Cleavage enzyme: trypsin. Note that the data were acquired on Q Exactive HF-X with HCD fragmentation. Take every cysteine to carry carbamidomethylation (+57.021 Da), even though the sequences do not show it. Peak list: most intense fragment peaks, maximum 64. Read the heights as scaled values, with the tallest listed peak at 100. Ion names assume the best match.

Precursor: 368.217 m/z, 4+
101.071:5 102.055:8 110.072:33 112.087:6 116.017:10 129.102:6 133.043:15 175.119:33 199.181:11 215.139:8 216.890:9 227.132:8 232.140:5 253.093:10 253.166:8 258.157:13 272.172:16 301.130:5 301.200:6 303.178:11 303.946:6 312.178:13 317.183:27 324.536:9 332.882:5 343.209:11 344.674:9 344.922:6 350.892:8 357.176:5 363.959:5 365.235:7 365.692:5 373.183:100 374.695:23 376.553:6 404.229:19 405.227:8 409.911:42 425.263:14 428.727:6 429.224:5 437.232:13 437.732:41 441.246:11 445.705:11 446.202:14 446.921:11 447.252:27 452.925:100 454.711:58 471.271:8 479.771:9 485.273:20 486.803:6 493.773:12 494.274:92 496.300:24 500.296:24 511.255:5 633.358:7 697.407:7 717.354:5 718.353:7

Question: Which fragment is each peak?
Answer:
y1 +R 175.12
y2 +P 272.17
y3 +A 343.21
y4 +Q 471.27
y8++ 479.77
y10+++ +LR 409.91
y11+++ +E 452.93
b8++ 500.30
b9+++ +Q 376.55
a2 215.14
precursor-NH3++++ 363.96
Imm-Q 101.07
Imm-E 102.06
Imm-H 110.07
Imm-R-NH3 112.09

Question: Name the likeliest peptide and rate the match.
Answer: LELRPRPHQAPR
Chance of being right: 99%

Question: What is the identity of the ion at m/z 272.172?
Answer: Peak m/z 272.172 -> y2: the last 2 residues (PR), charge 1+.

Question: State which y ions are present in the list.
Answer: y1, y2, y3, y4, y8, y10 and y11.